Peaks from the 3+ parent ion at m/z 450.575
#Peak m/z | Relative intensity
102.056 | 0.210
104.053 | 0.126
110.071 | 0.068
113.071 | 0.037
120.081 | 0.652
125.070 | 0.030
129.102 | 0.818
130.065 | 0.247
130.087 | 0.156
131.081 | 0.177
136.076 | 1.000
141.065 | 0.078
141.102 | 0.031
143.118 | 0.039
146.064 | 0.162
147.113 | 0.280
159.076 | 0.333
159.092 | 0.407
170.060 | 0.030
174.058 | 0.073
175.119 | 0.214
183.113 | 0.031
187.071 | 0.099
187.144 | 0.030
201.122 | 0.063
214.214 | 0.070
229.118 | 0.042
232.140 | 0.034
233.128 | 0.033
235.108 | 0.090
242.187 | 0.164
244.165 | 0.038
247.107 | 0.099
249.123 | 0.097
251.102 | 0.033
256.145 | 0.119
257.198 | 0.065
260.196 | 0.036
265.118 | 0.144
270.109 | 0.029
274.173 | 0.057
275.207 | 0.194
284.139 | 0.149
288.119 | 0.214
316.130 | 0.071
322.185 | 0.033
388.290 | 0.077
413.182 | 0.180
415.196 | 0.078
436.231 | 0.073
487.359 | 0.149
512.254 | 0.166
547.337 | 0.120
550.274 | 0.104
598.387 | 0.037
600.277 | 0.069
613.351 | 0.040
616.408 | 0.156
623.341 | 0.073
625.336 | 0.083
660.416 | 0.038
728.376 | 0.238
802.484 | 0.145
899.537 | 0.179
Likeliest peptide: TGEYPWEVIKK, secure
Mods: none | Matched intensity: 57% | Bond coverage: 9 of 10 | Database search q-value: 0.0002 | Measured neutral mass: 1348.703 Da | Residues whose order the peaks leave open: T1-G2
Ion assignments: y1 at 147.113 | y2 at 275.207 | y3 at 388.290 | y4 at 487.359 | y5 at 616.408 | y6 at 802.484 | y7 at 899.537 | b2 at 159.076 | b3 at 288.119 | y1-18 at 129.102 | y1-17 at 130.087 | y2-18 at 257.198 | y5-18 at 598.387 | b2-18 at 141.065 | b3-18 at 270.109 | a2 at 131.081 | internal PWE at 413.182 | internal WEV at 415.196 | internal PWEV at 512.254 | internal PWEVI at 625.336 | immonium E at 102.056 | immonium Y at 136.076 | immonium W at 159.092

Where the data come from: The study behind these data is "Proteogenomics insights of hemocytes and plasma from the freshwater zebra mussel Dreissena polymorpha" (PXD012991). The origin of the sample is Dreissena polymorpha. The proteins underwent trypsin digestion. These spectra were measured on Q Exactive.